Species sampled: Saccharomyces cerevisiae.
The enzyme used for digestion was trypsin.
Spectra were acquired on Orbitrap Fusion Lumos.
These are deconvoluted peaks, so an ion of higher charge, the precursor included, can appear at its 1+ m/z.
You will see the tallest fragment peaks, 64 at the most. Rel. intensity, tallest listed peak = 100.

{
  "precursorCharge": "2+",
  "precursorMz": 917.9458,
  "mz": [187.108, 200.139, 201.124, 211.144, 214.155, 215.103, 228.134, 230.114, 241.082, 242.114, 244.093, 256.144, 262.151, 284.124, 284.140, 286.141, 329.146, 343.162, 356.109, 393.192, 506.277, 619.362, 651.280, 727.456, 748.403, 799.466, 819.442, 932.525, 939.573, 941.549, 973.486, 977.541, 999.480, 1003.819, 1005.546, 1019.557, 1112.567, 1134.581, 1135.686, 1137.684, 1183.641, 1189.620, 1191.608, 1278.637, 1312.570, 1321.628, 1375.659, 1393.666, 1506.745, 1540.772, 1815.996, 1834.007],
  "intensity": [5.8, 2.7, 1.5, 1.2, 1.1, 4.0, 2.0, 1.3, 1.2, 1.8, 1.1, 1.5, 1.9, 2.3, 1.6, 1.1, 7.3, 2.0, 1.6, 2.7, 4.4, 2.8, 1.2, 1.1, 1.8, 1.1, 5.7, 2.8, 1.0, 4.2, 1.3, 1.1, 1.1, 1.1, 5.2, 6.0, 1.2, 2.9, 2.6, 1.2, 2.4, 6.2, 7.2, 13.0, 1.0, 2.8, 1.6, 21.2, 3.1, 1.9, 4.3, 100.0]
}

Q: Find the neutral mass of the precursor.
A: Neutral mass: 1833.877 Da; formula: (m/z − 1.00728) × 2.

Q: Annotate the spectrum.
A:
y2 +SR	262.151
y3 +M	393.192
y4 +L	506.277
y5 +I	619.362
y6 +E	748.403
y7 +A	819.442
y8 +L	932.525
y9 +S	1019.557
y10 +D	1134.581
y11 +G	1191.608
y12 +S	1278.637
y13 +D	1393.666
y14 +L	1506.745
b2 +DV	215.103
b3 +N	329.146
y13-H2O	1375.659
a2	187.108
internal NLD	343.162

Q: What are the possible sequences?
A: DVNLDSGDSLAEILMSR, probability 0.99